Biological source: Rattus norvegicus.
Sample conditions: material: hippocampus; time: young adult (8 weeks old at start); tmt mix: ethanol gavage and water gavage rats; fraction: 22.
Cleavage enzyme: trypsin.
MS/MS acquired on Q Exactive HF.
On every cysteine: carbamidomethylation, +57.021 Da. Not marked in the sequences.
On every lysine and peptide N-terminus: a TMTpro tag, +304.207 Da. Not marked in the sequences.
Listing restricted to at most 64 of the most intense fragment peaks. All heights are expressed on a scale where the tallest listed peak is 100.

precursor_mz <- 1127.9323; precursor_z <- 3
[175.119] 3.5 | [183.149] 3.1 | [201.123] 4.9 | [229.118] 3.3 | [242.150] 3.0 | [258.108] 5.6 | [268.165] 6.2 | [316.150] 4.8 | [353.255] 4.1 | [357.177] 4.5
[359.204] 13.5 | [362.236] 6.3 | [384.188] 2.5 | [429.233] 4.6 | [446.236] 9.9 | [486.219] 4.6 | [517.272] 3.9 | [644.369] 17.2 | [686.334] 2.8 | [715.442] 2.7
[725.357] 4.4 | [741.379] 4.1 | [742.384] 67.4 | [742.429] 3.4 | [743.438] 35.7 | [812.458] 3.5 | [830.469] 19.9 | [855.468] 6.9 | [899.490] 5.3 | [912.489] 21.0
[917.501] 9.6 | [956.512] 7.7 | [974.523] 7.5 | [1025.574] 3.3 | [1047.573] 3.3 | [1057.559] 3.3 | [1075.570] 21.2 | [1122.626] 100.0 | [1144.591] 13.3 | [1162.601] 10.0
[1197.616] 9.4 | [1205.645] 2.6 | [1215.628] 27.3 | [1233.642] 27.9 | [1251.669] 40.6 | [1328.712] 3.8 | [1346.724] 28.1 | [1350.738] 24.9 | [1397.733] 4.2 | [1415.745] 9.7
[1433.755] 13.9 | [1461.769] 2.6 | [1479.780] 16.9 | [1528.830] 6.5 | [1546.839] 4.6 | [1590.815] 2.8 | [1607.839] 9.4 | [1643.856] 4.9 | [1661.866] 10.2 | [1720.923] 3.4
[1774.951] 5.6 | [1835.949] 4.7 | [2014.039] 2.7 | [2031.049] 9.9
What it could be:
  GPGQVSSGTSALSLDLQEVEPLGLPQASPSR	very high, 99%
PTMs: only the fixed ones
Chemical formula: C139[13C]7H242N38[15N]2O51
Intensity explained: 94%
Cleavages seen: 26 of 30
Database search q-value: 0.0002
Protein match: Enhancer of mRNA-decapping protein 4 (Edc4, Q3ZAV8)
Species: Rattus norvegicus
Precursor neutral mass: 3380.775 Da
Matched peaks:
[175.119] 3.5 = y1 | [183.149] 3.1 = n/a | [201.123] 4.9 = internal-LS | [229.118] 3.3 = internal-LD | [242.150] 3.0 = internal-LQ | [258.108] 5.6 = internal-QE | [268.165] 6.2 = internal-PLG | [316.150] 4.8 = internal-SLD | [353.255] 4.1 = n/a | [357.177] 4.5 = internal-DLQ
[359.204] 13.5 = y3 | [362.236] 6.3 = b1 | [384.188] 2.5 = internal-PQAS | [429.233] 4.6 = internal-LSLD | [446.236] 9.9 = y4 | [486.219] 4.6 = internal-DLQE | [517.272] 3.9 = y5 | [644.369] 17.2 = b4 | [686.334] 2.8 = n/a | [715.442] 2.7 = a5
[725.357] 4.4 = y7-NH3 | [741.379] 4.1 = n/a | [742.384] 67.4 = y7 | [742.429] 3.4 = n/a | [743.438] 35.7 = b5 | [812.458] 3.5 = b6-H2O | [830.469] 19.9 = b6 | [855.468] 6.9 = y8 | [899.490] 5.3 = b7-H2O | [912.489] 21.0 = y9
[917.501] 9.6 = b7 | [956.512] 7.7 = b8-H2O | [974.523] 7.5 = b8 | [1025.574] 3.3 = y10 | [1047.573] 3.3 = a9 | [1057.559] 3.3 = b9-H2O | [1075.570] 21.2 = b9 | [1122.626] 100.0 = y11 | [1144.591] 13.3 = b10-H2O | [1162.601] 10.0 = b10
[1197.616] 9.4 = n/a | [1205.645] 2.6 = a11 | [1215.628] 27.3 = b11-H2O | [1233.642] 27.9 = b11 | [1251.669] 40.6 = y12 | [1328.712] 3.8 = b12-H2O | [1346.724] 28.1 = b12 | [1350.738] 24.9 = y13 | [1397.733] 4.2 = n/a | [1415.745] 9.7 = b13-H2O
[1433.755] 13.9 = b13 | [1461.769] 2.6 = y14-H2O | [1479.780] 16.9 = y14 | [1528.830] 6.5 = b14-H2O | [1546.839] 4.6 = b14 | [1590.815] 2.8 = y15-NH3 | [1607.839] 9.4 = y15 | [1643.856] 4.9 = b15-H2O | [1661.866] 10.2 = b15 | [1720.923] 3.4 = y16
[1774.951] 5.6 = b16 | [1835.949] 4.7 = y17 | [2014.039] 2.7 = b18-H2O | [2031.049] 9.9 = n/a